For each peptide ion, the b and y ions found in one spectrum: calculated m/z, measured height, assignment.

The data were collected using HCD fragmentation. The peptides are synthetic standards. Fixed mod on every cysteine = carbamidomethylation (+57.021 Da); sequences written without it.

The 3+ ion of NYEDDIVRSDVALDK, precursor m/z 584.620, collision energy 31
147.113 = 22 y(1)
262.140 = 28 y(2)
278.114 = 12 b(2)
375.224 = 11 y(3)
407.156 = 4 b(3)
446.261 = 8 y(4)
452.248 = 10 y(8)²⁺
501.783 = 15 y(9)²⁺
545.329 = 11 y(5)
558.325 = 22 y(10)²⁺
615.838 = 39 y(11)²⁺
673.352 = 85 y(12)²⁺
737.873 = 100 y(13)²⁺
745.860 = 5 b(13)²⁺
747.388 = 4 y(7)
819.404 = 20 y(14)²⁺
903.489 = 1 y(8)

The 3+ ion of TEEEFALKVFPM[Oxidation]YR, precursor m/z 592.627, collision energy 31
175.119 = 9 y(1)
231.098 = 51 b(2)
243.112 = 5 y(3)²⁺
291.639 = 5 y(4)²⁺
360.140 = 3 b(3)
478.755 = 8 y(7)²⁺
535.297 = 10 y(8)²⁺
570.815 = 10 y(9)²⁺
582.270 = 32 y(4)
644.350 = 30 y(10)²⁺
708.871 = 24 y(11)²⁺
729.339 = 28 y(5)
773.392 = 100 y(12)²⁺
828.407 = 32 y(6)
837.913 = 18 y(13)²⁺
956.502 = 15 y(7)
1069.586 = 5 y(8)

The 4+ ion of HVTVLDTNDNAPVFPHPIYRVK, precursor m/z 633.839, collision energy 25
147.113 = 2 y(1)
237.135 = 4 b(2)
338.182 = 2 b(3)
437.251 = 7 b(4)
451.599 = 24 y(11)³⁺
456.774 = 1 y(7)²⁺
475.278 = 3 y(12)³⁺
498.243 = 5 b(9)²⁺
505.301 = 5 y(8)²⁺
550.335 = 13 b(5)
555.265 = 3 b(10)²⁺
578.835 = 8 y(9)²⁺
590.783 = 19 b(11)²⁺
628.369 = 5 y(10)²⁺
665.362 = 14 b(6)
676.896 = 100 y(11)²⁺
712.414 = 17 y(12)²⁺
766.409 = 5 b(7)
769.436 = 17 y(13)²⁺
775.482 = 2 y(6)
826.949 = 11 y(14)²⁺
880.452 = 4 b(8)
883.970 = 4 y(15)²⁺
995.479 = 6 b(9)
1009.594 = 3 y(8)
1109.522 = 2 b(10)
1180.559 = 3 b(11)

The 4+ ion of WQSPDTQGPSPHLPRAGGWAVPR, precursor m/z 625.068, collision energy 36
315.145 = 13 b(2)
533.799 = 31 y(10)²⁺
590.341 = 19 y(11)²⁺
658.870 = 20 y(12)²⁺
707.397 = 49 y(13)²⁺
750.913 = 17 y(14)²⁺
799.439 = 56 y(15)²⁺
827.950 = 100 y(16)²⁺
891.979 = 35 y(17)²⁺
942.503 = 24 y(18)²⁺
1000.016 = 22 y(19)²⁺